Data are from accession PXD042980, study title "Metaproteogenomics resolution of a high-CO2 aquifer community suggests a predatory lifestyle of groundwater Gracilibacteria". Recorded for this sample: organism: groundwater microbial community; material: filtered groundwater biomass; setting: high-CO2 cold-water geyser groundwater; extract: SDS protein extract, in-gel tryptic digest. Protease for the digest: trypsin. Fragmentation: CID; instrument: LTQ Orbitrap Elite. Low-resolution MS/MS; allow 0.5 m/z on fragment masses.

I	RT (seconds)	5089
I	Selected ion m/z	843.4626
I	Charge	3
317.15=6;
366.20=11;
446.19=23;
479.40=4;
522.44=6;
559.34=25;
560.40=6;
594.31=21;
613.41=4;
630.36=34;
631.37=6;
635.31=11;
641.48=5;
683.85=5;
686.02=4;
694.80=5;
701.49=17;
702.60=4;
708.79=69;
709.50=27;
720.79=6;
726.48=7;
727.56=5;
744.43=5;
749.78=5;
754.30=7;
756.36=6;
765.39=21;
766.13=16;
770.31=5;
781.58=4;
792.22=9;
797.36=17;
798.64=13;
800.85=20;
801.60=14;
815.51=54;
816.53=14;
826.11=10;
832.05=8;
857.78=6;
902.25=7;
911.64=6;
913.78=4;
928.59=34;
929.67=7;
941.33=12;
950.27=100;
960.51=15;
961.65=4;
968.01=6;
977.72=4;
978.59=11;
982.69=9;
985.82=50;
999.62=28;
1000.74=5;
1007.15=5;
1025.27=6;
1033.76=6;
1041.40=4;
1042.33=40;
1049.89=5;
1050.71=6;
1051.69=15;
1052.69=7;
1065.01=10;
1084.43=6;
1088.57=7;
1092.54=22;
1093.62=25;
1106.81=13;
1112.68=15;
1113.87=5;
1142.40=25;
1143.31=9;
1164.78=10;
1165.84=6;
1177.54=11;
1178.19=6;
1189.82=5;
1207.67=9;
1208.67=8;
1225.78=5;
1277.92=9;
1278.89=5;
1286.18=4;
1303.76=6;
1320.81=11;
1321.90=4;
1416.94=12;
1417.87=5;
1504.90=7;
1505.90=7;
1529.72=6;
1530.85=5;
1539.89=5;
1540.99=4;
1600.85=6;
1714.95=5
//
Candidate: IGIVDDIAYQTNLLALNAAIEAAR
Probability: 0.99
Elemental formula: C112H186N30O36
Matched intensity: 60%
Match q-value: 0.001
Precursor neutral mass: 2527.366 Da
Annotated peaks: b18 2+ 950.27, b13 2+ 708.79, y8 815.51, b19 2+ 985.82, b20 2+ 1042.33, y6 630.36, y9 928.59, y10 999.62, b22 2+ 1142.40, y5 559.34, y4 446.19, b14 2+ 765.39, b15 2+ 800.85, y7 701.49, b8 or y8-H2O 797.36, y11 1112.68, b9 960.51, y8 13C 816.53, b21 2+ 1106.81, b18-H2O 2+ 941.33, b23 2+ 1177.54, b15-H2O 2+ 792.22, b10 1088.57, y17 2+ 902.25, b7 726.48, y9 13C 929.67, b15 1600.85, y3 317.15, b12 1303.76, y5 13C 560.40, y6 13C 631.37, b14 1529.72, y10 13C 1000.74, b14 13C 1530.85, y11 13C 1113.87, y16-NH3 1714.95, y12 1225.78, b9 13C 961.65, y7 13C 702.60